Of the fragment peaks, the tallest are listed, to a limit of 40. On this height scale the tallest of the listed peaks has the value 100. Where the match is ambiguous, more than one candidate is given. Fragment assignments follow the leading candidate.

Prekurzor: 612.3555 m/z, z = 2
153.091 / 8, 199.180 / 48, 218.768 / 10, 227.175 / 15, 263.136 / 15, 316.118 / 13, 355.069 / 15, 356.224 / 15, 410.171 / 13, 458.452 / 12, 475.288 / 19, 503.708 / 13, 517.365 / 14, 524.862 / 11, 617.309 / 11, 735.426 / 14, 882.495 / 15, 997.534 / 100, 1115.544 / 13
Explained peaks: 475.29 = y5+, 735.43 = y7+ +FL, 882.50 = y8+ +F, 997.53 = y9+ +D, 227.18 = b2+ +II, 199.18 = a2+, 410.17 = internal DFF
Possible identities: {"IIDFFLGASLK": "highly likely, 90%"}
Precursor error: +0.2 ppm | Intensity explained: 60% | Bond coverage: 4 of 10 | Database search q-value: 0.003 | Protein's organism: Homo sapiens | Specificity: one end was not made by the enzyme | Order not fixed by the main ion series: F5-L6, G7-K11

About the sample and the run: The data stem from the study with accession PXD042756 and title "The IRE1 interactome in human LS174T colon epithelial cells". In terms of species, the sample is from Homo sapiens. The sample: strain: LS174T; material: colon epithelial cell line. The protein sample was treated with trypsin for digestion. Acquisition instrument: Q Exactive. Peaks come from MaxQuant's processed lists, in which most multiply charged fragments are given as 1+.